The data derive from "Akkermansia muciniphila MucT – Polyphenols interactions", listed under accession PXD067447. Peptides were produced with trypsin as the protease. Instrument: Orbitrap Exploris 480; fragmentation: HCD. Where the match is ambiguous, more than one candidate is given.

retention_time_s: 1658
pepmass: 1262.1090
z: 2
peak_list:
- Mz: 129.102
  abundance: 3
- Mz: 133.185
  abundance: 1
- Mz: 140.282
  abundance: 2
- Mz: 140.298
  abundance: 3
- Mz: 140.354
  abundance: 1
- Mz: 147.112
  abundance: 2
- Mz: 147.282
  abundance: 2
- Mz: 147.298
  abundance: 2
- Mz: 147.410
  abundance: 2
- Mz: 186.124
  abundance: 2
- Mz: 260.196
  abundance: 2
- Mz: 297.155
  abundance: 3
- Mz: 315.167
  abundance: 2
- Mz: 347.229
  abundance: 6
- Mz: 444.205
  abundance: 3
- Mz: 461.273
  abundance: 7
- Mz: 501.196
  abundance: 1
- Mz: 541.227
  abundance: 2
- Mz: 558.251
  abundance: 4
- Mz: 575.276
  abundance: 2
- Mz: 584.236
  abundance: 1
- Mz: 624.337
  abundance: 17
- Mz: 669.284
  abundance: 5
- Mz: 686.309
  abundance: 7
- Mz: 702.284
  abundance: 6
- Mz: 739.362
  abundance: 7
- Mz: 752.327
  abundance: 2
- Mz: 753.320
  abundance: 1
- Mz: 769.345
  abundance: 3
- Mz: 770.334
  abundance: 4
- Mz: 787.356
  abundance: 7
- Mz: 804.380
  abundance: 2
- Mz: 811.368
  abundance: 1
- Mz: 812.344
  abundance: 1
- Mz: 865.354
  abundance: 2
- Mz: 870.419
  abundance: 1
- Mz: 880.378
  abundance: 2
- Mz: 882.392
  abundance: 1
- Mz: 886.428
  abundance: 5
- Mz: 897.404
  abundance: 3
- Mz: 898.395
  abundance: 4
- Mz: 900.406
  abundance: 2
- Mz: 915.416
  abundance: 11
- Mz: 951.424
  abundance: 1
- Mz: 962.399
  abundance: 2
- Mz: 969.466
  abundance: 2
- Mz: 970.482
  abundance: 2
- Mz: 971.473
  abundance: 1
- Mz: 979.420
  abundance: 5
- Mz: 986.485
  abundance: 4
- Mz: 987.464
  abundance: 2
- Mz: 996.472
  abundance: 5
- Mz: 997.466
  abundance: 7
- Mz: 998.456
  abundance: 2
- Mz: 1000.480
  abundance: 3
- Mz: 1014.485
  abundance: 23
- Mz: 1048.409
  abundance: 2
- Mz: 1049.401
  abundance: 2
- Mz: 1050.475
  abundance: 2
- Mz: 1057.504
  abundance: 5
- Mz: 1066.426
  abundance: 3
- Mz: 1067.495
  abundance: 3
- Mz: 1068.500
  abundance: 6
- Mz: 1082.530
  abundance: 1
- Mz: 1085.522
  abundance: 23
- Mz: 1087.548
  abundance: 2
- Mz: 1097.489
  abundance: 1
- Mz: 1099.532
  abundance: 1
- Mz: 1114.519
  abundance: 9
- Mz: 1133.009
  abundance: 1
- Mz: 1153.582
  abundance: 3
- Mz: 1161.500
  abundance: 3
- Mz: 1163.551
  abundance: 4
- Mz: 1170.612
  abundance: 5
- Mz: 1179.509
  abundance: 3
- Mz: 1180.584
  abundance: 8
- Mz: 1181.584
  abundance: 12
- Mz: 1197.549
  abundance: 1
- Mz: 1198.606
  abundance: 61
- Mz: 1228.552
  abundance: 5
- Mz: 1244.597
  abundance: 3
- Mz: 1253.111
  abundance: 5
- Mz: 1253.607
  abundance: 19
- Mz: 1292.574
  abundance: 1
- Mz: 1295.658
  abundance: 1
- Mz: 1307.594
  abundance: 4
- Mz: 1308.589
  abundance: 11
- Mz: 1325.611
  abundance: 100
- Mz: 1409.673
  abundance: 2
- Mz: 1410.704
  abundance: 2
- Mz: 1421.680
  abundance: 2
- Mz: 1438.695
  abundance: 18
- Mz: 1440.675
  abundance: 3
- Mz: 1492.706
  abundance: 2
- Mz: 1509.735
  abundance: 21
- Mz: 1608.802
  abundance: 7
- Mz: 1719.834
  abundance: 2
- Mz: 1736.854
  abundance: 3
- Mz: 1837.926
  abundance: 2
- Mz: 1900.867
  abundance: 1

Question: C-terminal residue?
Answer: K, lysine.

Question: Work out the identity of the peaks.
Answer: y1-H2O 129.102 | y1 147.112 | b2 186.124 | y2 260.196 | b3-H2O 297.155 | b3 315.167 | y3 347.229 | b4 444.205 | y4 461.273 | internal-EENQ 501.196 | b5-NH3 541.227 | b5 558.251 | y5 624.337 | b6-NH3 669.284 | b6 686.309 | y6 739.362 | b7-H2O 769.345 | b7-NH3 770.334 | b7 787.356 | y7 886.428 | b8-H2O 897.404 | b8-NH3 898.395 | b8 915.416 | a9 986.485 | b9-H2O 996.472 | b9-NH3 997.466 | y8 1000.480 | b9 1014.485 | y9 1057.504 | b10-NH3 1068.500 | b10 1085.522 | y10-NH3 1097.489 | y10 1114.519 | a11 1170.612 | b11-H2O 1180.584 | b11-NH3 1181.584 | b11 1198.606 | y11 1228.552 | precursor-H2O++ 1253.111 | precursor-NH3++ 1253.607 | b12 1295.658 | y12-H2O 1307.594 | y12-NH3 1308.589 | y12 1325.611 | y13-NH3 1421.680 | y13 1438.695 | y14-NH3 1492.706 | y14 1509.735 | y15 1608.802 | y16-NH3 1719.834 | y16 1736.854 | y17 1837.926

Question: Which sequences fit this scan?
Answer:
1. GKEENQTQVALPNGGNFDYNSIK: 99%